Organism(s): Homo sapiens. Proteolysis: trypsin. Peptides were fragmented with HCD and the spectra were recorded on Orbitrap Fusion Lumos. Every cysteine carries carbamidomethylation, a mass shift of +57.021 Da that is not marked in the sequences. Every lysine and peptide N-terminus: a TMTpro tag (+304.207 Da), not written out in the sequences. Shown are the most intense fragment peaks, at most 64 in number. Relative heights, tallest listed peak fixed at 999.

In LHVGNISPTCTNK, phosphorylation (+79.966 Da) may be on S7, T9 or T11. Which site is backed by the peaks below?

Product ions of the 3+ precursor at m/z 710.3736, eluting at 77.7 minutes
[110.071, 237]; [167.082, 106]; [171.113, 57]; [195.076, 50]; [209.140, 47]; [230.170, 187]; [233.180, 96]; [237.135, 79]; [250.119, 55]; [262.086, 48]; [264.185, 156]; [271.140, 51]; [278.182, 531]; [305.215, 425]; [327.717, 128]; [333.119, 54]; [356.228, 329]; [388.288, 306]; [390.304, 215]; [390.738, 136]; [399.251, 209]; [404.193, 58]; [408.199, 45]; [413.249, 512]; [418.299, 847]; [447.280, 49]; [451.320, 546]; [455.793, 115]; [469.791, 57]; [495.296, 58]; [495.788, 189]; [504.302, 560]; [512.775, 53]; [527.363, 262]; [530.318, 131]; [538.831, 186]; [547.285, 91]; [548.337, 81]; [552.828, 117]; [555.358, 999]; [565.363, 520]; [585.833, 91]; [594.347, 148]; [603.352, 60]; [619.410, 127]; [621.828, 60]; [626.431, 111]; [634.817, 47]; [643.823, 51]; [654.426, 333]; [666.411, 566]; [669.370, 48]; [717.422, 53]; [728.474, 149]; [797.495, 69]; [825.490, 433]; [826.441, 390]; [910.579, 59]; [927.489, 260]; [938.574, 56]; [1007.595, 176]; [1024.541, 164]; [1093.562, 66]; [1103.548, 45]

Localization to S7 is in line with y6++ at 512.775, y5+ at 927.489 and y6+ at 1024.541; localization to T9 is not. S7, not T11, is consistent with y3+ at 666.411, y4+ at 826.441 and y5+ at 927.489. S7 is the site: LHVGNIS(ph)PTCTNK.

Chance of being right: 0.99
Peak identities: 451.320 [y1+]; 565.363 [y2+]; 666.411 [y3+]; 826.441 [y4+]; 927.489 [y5+]; 1024.541 [y6+]; 512.775 [y6++]; 418.299 [b1+]; 555.358 [b2+]; 278.182 [b2++]; 654.426 [b3+]; 327.717 [b3++]; 356.228 [b4++]; 825.490 [b5+]; 413.249 [b5++]; 938.574 [b6+]; 469.791 [b6++]; 548.337 [y2-NH3+]; 1093.562 [y7-H3PO4+]; 547.285 [y7-H3PO4++]; 1007.595 [b7-H3PO4+]; 504.302 [b7-H3PO4++]; 552.828 [b8-H3PO4++]; 603.352 [b9-H3PO4++]; 643.823 [b9-NH3++]; 390.304 [a1+]; 527.363 [a2+]; 626.431 [a3+]; 797.495 [a5+]; 910.579 [a6+]; 209.140 [internal HV-CO]; 237.135 [internal HV]; 262.086 [internal TC]; 271.140 [internal VGN]; 408.199 [internal HVGN]; 110.071 [Imm-H]; 305.215 [whole tag]